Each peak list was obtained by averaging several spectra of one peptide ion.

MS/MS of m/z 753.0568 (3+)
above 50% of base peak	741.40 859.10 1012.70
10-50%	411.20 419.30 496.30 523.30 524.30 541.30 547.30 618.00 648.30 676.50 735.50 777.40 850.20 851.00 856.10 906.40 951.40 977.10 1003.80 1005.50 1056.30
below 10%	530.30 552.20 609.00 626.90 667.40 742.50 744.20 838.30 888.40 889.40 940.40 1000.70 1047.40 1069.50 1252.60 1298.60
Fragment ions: {"y(4)": 419.30, "y(5)": 547.30, "y(6)": 648.30, "y(7)": 777.40, "y(8)": 906.40, "y(9)": 1005.50, "y(16)^2": 859.10, "y(19)^2": 1000.70, "b(5)": 541.30, "b(8)": 838.30, "b(9)": 951.40, "b(12)": 1252.60, "b(12)^2": 626.90, "b(13)^2": 676.50, "b(16)^2": 856.10, "b(18)^2": 977.10, "b(19)^2": 1012.70, "y(5)-NH3": 530.30, "y(8)-H2O": 888.40, "y(16)-H2O^2": 850.20, "b(4)-NH3": 411.20, "b(5)-H2O": 523.30, "b(5)-NH3": 524.30, "b(12)-H2O^2": 618.00, "b(13)-H2O^2": 667.40, "b(19)-H2O^2": 1003.80, "b(20)^2 or y(20)-H2O^2": 1056.30}
Best candidate: QELGIPEAISTLVEETQNASK
How sure: 0.99
Not ruled out: n/a
PTMs: none
Chemical formula: C96H161N25O37
Bonds covered: 12 of 20
Protein: Cytosine-containing mismatch-binding protein 1 (cmb1, Q10241)
Residues: 145-165
Order taken from the database: Q1-E2, L3-I5, P6-A8, S10-L12, S20-K21

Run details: Taxon: Schizosaccharomyces pombe. The fragments were produced by CID. Fragment m/z values are accurate only to about 0.5.